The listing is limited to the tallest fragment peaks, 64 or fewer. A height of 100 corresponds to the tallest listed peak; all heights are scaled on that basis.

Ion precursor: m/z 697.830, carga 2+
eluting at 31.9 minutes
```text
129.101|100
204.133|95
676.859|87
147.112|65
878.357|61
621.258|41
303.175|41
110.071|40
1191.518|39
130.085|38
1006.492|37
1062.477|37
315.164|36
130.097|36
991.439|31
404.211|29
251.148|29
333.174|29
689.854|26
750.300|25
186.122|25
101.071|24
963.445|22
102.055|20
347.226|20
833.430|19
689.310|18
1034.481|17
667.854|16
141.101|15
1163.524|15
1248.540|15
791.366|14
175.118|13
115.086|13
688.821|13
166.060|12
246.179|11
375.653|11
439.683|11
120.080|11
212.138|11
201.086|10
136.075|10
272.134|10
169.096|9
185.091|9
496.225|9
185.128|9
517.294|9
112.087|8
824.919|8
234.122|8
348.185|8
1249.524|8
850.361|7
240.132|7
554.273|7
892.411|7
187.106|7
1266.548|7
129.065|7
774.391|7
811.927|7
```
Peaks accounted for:
y1 147.112
y2 204.133
y3 333.174
y4 404.211
y5 517.294
y7 774.391
b2 272.134
b5 621.258
b6 750.300
b6(2+) 375.653
b7 878.357
b7(2+) 439.683
b8 991.439
b8(2+) 496.225
b9 1062.477
b10 1191.518
b11 1248.540
y1-H2O 129.101
y1-NH3 130.085
y2-H2O 186.122
y2-NH3 187.106
y3-H2O 315.164
a7 850.361
a8 963.445
a9 1034.481
a10 1163.524
precursor-H2O(2+) 688.821
precursor-NH3(2+) 689.310
internal LA 185.128
internal AE 201.086
imm. Q 101.071
imm. E 102.055
imm. R-NH3 112.087
imm. F 120.080
Assignment: RDFSDEQLAEGK
Conf.: near certain
Backbone bonds with an ion: 8 of 11
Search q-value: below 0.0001
Measured neutral mass: 1393.645 Da

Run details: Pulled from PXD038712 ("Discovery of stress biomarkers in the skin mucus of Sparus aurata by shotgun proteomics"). The sample under study is from Sparus aurata. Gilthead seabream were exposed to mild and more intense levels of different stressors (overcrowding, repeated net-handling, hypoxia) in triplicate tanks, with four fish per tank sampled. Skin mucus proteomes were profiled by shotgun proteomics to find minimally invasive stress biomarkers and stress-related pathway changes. Cleaved with trypsin. Spectra from Q Exactive.